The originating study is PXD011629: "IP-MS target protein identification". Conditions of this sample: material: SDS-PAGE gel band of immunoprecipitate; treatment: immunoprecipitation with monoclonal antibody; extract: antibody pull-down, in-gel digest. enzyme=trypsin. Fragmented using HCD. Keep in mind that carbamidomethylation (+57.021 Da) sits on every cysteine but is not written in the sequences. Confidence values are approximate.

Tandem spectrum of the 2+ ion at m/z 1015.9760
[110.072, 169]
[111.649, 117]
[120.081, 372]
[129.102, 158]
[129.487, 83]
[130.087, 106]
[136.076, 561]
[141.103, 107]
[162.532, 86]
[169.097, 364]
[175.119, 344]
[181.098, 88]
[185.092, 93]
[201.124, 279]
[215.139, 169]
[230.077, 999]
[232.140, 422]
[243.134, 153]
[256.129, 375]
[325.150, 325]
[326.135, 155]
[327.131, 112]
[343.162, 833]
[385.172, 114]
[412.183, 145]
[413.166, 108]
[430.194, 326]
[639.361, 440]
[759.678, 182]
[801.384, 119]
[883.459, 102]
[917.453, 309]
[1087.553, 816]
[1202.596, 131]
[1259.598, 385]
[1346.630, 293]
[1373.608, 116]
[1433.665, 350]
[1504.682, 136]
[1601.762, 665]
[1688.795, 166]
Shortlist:
#1 NDLSPASSGN[Deamidated]AVYDFFIGR (0.99)
Molecular formula: C90H131N23O31; Mass error: -0.3 ppm; Intensity explained: 83%; Bonds covered: 12 of 18; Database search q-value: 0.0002; From protein: Delta(14)-sterol reductase LBR (LBR, Q14739); Position in protein: 354-372; Observed mass: 2029.937 Da
Fragment matches:
ion	m/z
y1	175.119
y2	232.140
y5	639.361
y7	917.453
y9	1087.553
y10	1202.596
y11	1259.598
y12	1346.630
y13	1433.665
y15	1601.762
y15^2	801.384
y16	1688.795
b2	230.077
b3	343.162
b4	430.194
b3-H2O	325.150
b3-NH3	326.135
b4-H2O	412.183
b4-NH3	413.166
internal PA-CO	141.103
internal PA	169.097
internal SP	185.092
internal LS	201.124
internal SPA	256.129
F immonium	120.081
Y immonium	136.076